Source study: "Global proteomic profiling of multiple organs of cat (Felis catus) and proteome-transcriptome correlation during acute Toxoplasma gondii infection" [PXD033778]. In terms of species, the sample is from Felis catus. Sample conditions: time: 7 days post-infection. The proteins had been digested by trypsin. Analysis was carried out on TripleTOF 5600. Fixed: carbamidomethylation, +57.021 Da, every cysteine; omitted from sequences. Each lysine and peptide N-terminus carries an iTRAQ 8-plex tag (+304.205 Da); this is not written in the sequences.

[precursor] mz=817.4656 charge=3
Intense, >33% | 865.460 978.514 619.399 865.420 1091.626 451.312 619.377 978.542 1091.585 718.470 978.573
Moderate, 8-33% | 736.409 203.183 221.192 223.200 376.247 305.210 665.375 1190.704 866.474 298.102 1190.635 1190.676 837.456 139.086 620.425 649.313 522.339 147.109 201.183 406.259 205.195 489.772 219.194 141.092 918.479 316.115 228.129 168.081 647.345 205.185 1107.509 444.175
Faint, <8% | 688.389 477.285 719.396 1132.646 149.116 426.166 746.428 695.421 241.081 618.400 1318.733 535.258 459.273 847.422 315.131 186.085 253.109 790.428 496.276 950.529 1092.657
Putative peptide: ATSTAELLVQGEEVVPAK - 0.99
Mods: only the fixed ones
Chemical formula: C94[13C]14H184N26[15N]2O35
Theoretical neutral mass: 2449.3889 Da
Explained intensity: 42%
Backbone bonds with an ion: 11 of 17
Neutral mass: 2449.375 Da
Fragment ions: 451.31 [y1]; 619.40 [y3]; 718.47 [y4]; 1132.65 [y8]; 376.25 [b1]; 665.38 [b4]; 736.41 [b5]; 865.46 [b6]; 978.54 [b7]; 1091.63 [b8]; 1190.70 [b9]; 1318.73 [b10]; 837.46 [a6]; 298.10 [GEE-H2O internal]; 315.13 [QGE internal]; 316.12 [GEE internal]; 305.21 [cleaved tag]